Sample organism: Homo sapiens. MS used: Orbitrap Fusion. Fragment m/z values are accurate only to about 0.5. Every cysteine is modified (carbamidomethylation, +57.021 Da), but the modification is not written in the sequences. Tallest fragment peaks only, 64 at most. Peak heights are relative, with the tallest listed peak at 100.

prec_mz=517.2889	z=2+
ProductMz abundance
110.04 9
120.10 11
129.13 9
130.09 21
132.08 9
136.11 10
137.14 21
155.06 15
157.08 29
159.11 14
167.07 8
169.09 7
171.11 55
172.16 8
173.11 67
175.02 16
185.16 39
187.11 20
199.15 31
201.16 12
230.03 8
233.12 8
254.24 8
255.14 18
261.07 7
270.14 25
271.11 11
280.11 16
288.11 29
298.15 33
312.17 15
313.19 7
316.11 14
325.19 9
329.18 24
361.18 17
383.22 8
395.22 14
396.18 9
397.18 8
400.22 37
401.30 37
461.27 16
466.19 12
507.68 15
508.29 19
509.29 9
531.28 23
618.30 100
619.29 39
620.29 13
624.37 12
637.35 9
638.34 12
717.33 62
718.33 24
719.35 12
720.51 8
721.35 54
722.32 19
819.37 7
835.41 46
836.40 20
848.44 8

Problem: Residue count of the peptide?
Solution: Residues: 8.

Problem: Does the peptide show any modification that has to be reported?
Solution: Yes. Modification(s): a heavy SILAC label on R8.

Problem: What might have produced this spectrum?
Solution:
* VVNPYYLR[Label:13C(6)15N(4)] (confident)

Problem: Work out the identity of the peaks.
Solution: 136.11 is immonium Y, 167.07 is y1-H2O, 171.11 is a2, 185.16 is y1, 199.15 is b2, 298.15 is y2, 361.18 is y5 2+, 461.27 is y3, 508.29 is parent-H2O 2+, 624.37 is y4, 721.35 is y5, 722.32 is y5 13C, 835.41 is y6, 836.40 is y6 13C

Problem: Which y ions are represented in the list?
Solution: y1, y2, y3, y4, y5 and y6.

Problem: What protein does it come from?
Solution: 5'-AMP-activated protein kinase catalytic subunit alpha-1 (PRKAA1, Q13131), residues 437 to 444.

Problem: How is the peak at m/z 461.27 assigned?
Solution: mz=461.27; ion=y3; description=the last 3 residues (YLR), charge 1+

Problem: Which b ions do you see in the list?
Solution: b2.